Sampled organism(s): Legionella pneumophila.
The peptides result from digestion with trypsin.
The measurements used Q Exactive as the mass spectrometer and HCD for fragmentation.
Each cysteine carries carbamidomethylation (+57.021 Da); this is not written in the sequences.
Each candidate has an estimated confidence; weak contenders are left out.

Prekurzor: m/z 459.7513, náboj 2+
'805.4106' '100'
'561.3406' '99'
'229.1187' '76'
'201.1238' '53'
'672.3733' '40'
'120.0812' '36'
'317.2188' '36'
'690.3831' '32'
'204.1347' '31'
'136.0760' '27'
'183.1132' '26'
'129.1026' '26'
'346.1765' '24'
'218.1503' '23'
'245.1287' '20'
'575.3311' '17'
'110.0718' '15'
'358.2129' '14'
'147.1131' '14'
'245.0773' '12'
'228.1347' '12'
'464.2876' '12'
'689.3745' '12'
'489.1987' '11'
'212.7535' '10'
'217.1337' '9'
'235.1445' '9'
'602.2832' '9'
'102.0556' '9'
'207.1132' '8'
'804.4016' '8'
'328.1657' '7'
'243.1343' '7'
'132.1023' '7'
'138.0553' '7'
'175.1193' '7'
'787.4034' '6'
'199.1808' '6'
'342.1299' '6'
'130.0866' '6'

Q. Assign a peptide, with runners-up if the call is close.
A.
#1 IDEPFLGK, 99%

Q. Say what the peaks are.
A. 102.0556 (immonium E); 120.0812 (immonium F); 129.1026 (y1-H2O); 130.0866 (y1-NH3); 147.1131 (y1); 201.1238 (a2); 204.1347 (y2); 217.1337 (PF-CO internal); 229.1187 (b2); 245.0773 (DE internal); 245.1287 (PF internal); 317.2188 (y3); 342.1299 (DEP internal); 358.2129 (PFL internal); 464.2876 (y4); 489.1987 (DEPF internal); 561.3406 (y5); 602.2832 (b5); 672.3733 (y6-H2O); 690.3831 (y6); 787.4034 (y7-H2O); 805.4106 (y7)

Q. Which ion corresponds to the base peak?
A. The peak at m/z 805.4106 belongs to y7, i.e. the last 7 residues (DEPFLGK), charge 1+.

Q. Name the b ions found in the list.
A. b2 and b5.